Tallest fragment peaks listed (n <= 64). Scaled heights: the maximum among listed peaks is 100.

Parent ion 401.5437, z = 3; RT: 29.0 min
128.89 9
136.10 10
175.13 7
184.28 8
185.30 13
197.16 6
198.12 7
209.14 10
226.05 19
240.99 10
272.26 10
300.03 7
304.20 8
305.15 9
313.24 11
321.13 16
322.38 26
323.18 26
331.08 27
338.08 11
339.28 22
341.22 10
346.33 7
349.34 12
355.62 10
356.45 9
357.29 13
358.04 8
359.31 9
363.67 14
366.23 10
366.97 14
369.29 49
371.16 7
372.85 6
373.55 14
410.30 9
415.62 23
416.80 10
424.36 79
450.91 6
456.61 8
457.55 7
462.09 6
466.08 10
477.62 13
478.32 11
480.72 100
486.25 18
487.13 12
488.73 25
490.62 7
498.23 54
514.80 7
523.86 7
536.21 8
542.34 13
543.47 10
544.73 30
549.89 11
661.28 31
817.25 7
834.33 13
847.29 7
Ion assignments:
136.10: Imm-Y
175.13: y1
185.30: y2^2
321.13: y6^3
331.08: y4^2
369.29: y2
424.36: y5^2
480.72: y6^2
498.23: y3
514.80: b7^2
542.34: b4
544.73: y7^2
661.28: y4
834.33: b6
847.29: y5
Potential peptides:
- NKIWYEH[+57.0215]R [0.90]
Calculated mass: 1201.5992 Da
Bonds covered: 7 of 7
Organism: Mus musculus

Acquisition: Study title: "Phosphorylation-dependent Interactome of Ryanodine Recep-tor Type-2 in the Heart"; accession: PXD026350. This one is from Mus musculus. Sample conditions: material: heart ventricle lysate. Proteins were cut into peptides with trypsin. These are CID spectra acquired on LTQ Orbitrap Discovery. MS2 resolution: low (0.5 m/z tolerance).